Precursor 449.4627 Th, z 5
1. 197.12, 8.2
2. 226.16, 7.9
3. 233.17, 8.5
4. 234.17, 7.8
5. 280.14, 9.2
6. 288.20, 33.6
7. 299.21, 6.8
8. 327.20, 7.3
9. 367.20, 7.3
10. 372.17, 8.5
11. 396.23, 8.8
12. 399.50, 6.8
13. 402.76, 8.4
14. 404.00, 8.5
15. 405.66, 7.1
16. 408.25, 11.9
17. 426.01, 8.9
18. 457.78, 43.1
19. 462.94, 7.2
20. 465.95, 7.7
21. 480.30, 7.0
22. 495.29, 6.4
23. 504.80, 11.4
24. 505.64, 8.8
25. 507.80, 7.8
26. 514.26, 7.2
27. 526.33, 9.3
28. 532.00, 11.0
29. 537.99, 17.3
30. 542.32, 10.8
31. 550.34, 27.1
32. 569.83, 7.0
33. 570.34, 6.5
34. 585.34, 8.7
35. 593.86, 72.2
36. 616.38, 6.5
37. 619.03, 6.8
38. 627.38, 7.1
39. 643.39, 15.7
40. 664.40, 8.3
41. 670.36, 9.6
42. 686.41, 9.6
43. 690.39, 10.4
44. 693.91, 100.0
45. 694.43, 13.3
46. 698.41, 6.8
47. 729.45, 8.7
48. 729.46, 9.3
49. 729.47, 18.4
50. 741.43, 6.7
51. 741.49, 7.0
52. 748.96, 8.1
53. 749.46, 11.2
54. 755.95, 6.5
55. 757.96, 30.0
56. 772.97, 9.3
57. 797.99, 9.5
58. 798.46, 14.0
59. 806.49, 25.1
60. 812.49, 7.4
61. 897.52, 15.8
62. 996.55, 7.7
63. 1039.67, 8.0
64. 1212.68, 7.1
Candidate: FIEELPKTVSGKVKRNELR (confident, 99%)
Modifications: none; Calculated monoisotopic mass: 2242.2798 Da; Precursor error: -1.2 ppm; Intensity explained: 59%; Cleavages seen: 10 of 18; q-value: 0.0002; Taxon: Mus musculus
Annotation:
y2: 288.20
y6++: 408.25
y7++: 457.78
y9++: 550.34
y10++: 593.86
y11++: 643.39
y12++: 693.91
y12+++: 462.94
y13++: 757.96
y13+++: 505.64
y14++: 806.49
y14+++: 537.99
b18+++: 690.39
y4-NH3: 514.26
y5-NH3: 670.36
y6-NH3: 798.46
y7-NH3: 897.52
y10-NH3++: 585.34
y13-H2O++: 748.96
y13-NH3++: 749.46
y14-NH3++: 797.99
a2: 233.17
PKT internal: 327.20

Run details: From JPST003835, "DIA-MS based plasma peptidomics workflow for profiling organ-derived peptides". The specimen is from Mus musculus. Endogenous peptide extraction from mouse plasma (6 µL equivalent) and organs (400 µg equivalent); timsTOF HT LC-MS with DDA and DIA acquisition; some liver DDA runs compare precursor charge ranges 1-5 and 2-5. Conditions of this sample: material: kidney; extract: endogenous peptide extract. Digestion: none; peptides measured without protease treatment. MS/MS acquired on timsTOF HT.